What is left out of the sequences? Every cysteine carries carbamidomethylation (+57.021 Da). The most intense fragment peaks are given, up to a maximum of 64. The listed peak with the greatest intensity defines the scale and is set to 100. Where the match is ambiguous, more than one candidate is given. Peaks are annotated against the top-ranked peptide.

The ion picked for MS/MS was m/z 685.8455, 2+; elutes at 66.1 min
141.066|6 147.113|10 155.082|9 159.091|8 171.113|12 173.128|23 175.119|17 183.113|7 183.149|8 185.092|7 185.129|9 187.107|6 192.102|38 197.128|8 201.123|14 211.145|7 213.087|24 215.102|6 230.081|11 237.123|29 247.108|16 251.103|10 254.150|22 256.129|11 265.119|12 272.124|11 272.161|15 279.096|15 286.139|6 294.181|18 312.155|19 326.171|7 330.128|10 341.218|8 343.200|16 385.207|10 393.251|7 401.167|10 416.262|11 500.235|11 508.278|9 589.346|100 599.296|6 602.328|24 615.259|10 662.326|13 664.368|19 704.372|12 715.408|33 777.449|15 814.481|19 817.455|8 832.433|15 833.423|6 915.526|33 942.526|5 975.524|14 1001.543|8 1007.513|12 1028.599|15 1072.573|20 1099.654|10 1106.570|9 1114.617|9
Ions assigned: 147.113 [y1] | 294.181 [y2] | 393.251 [y3] | 508.278 [y4] | 664.368 [y6] | 777.449 [y7] | 1007.513 [y9] | 1106.570 [y10] | 265.119 [b2] | 247.108 [b2-H2O] | 237.123 [a2] | 272.124 [internal GVD] | 286.139 [internal DLG] | 330.128 [internal VDD] | 385.207 [internal DLGV] | 401.167 [internal DDLG]
Best match: YTVDDLGVDVFK
Confidence: 0.99
Alternative assignments: nothing close
Chemical formula: C63H95N13O21
Calculated mass: 1369.6765 Da
Precursor error: -0.1 ppm
Matched intensity: 22%
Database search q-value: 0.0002
Order taken from the database: Y1-T2, G7-V8
Probable co-eluting peptide: ASLALTVIGEAGLR, 2+, precursor 685.90. Ions: 175.119 [y1] | 272.161 [b3] | 343.200 [b4] | 416.262 [y4] | 602.328 [y6] | 715.408 [y7] | 814.481 [y8] | 915.526 [y9] | 1099.654 [y11]

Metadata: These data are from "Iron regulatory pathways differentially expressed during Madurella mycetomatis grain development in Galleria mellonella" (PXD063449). The sample was sourced from Madurella mycetomatis. Sample details: strain: MM55; material: mycelia; treatment: iron limitation; time: 7 days; medium: iron-deplete yeast nitrogen base with glucose and glutamine, pH 6.5; extract: SDS lysate, FASP tryptic digest. Enzyme: trypsin. Instrument: Q Exactive; fragmentation: HCD.